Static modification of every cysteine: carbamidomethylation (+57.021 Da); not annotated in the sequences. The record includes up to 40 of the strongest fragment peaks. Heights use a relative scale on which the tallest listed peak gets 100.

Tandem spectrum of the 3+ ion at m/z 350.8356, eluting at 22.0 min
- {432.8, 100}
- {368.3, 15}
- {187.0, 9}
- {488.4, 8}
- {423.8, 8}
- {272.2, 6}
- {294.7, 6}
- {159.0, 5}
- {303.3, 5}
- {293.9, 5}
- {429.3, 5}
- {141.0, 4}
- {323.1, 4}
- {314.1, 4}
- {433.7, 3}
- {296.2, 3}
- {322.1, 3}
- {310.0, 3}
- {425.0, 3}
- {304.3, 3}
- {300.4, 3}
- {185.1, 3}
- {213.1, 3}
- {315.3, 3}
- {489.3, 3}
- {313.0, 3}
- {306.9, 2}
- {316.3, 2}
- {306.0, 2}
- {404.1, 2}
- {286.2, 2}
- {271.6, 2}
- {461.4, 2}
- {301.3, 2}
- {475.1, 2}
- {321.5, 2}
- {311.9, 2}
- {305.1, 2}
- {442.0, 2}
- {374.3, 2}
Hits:
1) KGEMTAEER: tentative, 55%
Precursor neutral mass: 1049.485 Da
Matched peaks: y6^2 368.3, y7^2 432.8

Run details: The peptides come from proteins digested with trypsin. Instrument and fragmentation method: LTQ Orbitrap Velos, CID. Expect fragment mass errors of up to 0.5 m/z.